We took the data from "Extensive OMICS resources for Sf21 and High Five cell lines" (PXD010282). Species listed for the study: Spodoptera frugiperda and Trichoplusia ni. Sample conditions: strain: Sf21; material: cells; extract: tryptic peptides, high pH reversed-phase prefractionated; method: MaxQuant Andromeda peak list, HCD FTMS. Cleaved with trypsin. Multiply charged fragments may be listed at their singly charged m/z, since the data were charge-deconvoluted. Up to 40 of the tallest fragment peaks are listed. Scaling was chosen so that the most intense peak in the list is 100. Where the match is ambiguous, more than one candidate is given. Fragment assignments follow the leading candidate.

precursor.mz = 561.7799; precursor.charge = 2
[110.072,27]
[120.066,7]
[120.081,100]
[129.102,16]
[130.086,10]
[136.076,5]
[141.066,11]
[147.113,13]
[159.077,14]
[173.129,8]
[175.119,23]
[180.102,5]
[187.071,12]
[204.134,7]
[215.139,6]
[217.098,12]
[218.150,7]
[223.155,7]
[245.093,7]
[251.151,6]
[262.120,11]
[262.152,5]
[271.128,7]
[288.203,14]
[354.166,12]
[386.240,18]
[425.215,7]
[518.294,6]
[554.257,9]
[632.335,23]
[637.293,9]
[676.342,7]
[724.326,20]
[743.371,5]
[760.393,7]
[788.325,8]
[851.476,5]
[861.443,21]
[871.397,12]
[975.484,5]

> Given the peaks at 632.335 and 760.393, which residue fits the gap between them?
The observed gap, 128.058, agrees with the residue mass of glutamine (Q), 128.059.

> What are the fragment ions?
y1 = 175.119; y2 = 288.203; y4 = 518.294; y5 = 632.335; y6 = 760.393; y7 = 861.443; y8 = 975.484; b2 = 262.120; y6-17 = 743.371; b2-17 = 245.093; imm F = 120.081

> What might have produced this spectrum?
1) FNTQNTELR | 0.99

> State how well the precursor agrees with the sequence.
-1.1 ppm, based on a calculated m/z of 561.7805.

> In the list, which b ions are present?
b2.

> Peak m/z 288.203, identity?
Assignment for m/z 288.203: y2, i.e. the last 2 residues (LR), charge 1+.

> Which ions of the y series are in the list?
y1, y2, y4, y5, y6, y7 and y8.